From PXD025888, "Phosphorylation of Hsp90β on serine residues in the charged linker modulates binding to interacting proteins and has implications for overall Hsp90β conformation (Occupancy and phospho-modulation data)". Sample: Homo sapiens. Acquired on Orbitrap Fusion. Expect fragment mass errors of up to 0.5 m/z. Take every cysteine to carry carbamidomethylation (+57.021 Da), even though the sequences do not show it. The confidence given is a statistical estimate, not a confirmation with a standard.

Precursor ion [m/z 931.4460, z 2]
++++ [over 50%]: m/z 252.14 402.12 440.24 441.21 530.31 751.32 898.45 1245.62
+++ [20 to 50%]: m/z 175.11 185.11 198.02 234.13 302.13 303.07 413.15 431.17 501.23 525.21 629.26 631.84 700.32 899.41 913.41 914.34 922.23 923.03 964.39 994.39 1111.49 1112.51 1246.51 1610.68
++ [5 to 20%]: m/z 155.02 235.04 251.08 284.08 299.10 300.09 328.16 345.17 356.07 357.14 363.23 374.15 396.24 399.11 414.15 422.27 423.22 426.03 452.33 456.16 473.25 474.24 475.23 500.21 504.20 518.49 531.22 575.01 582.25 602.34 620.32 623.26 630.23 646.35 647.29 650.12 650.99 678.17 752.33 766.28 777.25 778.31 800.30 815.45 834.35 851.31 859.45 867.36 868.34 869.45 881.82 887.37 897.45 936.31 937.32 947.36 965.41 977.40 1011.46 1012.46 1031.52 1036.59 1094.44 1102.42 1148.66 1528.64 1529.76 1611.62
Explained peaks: 155.02 -> y1, 234.13 -> y2-18, 252.14 -> y2, 374.15 -> a5, 402.12 -> b5, 525.21 -> y5, 623.26 -> y11(2+), 751.32 -> y7, 752.33 -> y7 iso1, 834.35 -> b9-17, 851.31 -> b9, 898.45 -> y8, 899.41 -> y8 iso1, 922.23 -> parent-18(2+), 947.36 -> b10-17, 964.39 -> b10, 965.41 -> b10 iso1, 1011.46 -> y9, 1012.46 -> y9 iso1, 1094.44 -> b11-17, 1111.49 -> b11, 1112.51 -> b11 iso1, 1148.66 -> y10, 1245.62 -> y11, 1246.51 -> y11 iso1, 1610.68 -> b16, 1611.62 -> b16 iso1
Match: GEGGTTNPHIFPEGSEPK[+8.0142]
Estimated probability: 99%
Formula: C74[13C]6H120N20[15N]2O29
Calculated monoisotopic mass: 1860.8734 Da
Error: +2.2 ppm
Matched intensity: 37%
Backbone bonds with an ion: 9 of 17
Protein: Ubiquitin thioesterase OTUB1 (OTUB1, Q96FW1)
Residues the ladder does not order: G1-T5, T6-N7, P12-E13, G14-E16